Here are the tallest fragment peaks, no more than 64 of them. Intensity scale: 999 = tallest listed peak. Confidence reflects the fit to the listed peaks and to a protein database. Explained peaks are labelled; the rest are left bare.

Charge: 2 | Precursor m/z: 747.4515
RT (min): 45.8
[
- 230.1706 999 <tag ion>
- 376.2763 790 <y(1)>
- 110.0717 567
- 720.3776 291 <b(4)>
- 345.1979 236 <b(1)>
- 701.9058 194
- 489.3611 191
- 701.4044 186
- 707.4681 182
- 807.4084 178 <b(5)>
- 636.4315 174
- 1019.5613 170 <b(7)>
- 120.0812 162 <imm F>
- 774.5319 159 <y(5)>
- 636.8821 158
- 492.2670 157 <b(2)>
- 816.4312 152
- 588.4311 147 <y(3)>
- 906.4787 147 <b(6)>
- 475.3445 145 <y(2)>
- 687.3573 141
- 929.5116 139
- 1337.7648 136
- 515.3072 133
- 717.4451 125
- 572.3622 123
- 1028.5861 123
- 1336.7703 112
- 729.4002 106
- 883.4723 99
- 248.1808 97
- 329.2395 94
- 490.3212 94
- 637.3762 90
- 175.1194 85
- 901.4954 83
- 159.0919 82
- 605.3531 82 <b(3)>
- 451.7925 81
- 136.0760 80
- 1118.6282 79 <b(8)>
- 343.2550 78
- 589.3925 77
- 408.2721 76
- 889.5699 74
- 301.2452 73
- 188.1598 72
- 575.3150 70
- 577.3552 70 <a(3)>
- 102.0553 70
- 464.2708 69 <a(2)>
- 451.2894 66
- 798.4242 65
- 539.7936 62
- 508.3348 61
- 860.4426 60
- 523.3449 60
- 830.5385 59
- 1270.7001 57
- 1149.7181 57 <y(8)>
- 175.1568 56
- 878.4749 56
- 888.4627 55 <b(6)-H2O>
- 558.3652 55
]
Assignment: (tmt)-DFIDSVLVK(tmt), probability 0.99
Calculated mass: 1492.8907 Da | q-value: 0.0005 | Protein's organism: Homo sapiens | Measured neutral mass: 1492.888 Da | Residues whose order the peaks leave open: none

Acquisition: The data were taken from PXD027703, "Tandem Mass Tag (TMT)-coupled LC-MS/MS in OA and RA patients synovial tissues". Species sampled: Homo sapiens. The sample: run type: fraction series; material: synovial tissue; mixed groups: rheumatoid arthritis pools and osteoarthritis pools; extract: high pH reversed-phase peptide fraction. The protein sample was treated with trypsin for digestion. The instrument was Q Exactive, and the fragmentation method was HCD.